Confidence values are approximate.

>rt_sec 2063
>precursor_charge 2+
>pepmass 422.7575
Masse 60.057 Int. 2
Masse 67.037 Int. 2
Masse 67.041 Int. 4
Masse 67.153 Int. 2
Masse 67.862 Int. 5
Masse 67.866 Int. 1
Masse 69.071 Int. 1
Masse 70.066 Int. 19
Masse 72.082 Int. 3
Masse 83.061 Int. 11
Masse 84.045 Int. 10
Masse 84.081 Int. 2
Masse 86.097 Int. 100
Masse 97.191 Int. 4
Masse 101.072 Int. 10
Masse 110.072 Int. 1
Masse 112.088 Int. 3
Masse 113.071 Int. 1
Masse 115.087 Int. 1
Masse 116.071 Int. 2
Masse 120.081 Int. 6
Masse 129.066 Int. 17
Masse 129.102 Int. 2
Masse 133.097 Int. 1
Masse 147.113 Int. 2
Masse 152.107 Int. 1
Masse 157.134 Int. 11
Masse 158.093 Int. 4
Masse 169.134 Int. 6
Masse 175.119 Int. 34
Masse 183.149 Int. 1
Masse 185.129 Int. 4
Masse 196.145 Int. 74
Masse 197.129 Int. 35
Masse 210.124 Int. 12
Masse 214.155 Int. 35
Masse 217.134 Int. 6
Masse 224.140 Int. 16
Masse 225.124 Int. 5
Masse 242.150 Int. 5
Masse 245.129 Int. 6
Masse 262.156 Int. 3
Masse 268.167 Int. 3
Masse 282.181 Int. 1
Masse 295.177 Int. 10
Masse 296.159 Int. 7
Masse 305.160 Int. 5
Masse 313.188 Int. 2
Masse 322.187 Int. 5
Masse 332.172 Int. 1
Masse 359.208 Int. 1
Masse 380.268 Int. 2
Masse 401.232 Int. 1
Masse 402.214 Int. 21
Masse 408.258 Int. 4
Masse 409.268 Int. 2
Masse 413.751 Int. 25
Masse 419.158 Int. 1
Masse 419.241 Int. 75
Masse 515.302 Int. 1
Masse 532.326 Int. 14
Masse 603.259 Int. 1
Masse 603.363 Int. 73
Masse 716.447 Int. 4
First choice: QIALPFR (very high)
PTMs: none
Chemical formula: C40H65N11O9
Calculated mass: 843.4967 Da
Precursor mass error: +4.5 ppm
Share of listed intensity explained: 72%
Bond coverage: 6 of 6
Assignments:
Imm-P	70.07
Imm-Q-NH3	84.05
Imm-L/I	86.10
a1	101.07
Imm-R-NH3	112.09
Imm-F	120.08
internal-IA-CO	157.13
y1-NH3	158.09
y1	175.12
internal-IA	185.13
a2	214.16
internal-PF-CO	217.13
b2-H2O	224.14
b2-NH3	225.12
b2	242.15
internal-PF	245.13
internal-ALP	282.18
b3-H2O	295.18
b3-NH3	296.16
y2-NH3	305.16
b3	313.19
y2	322.19
y3-H2O	401.23
y3-NH3	402.21
b4-H2O	408.26
precursor-H2O^2	413.75
y3	419.24
y4-NH3	515.30
y4	532.33
y5	603.36
y6	716.45

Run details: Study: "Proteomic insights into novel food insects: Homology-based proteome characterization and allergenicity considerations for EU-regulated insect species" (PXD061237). Six edible insect species were profiled by nanoflow LC-MS/MS to build homology-based protein databases and detect allergens. The design compares species rather than treatments. Dried whole insects milled to powder; heterogeneous phase digestion with trypsin after TCEP reduction and IAA alkylation; nano-HPLC C18 (short 12 min or long 92 min gradient), Q Exactive DDA top 10. Experimental condition: material: dried whole insect powder. The proteins underwent trypsin digestion. Run on Q Exactive HF.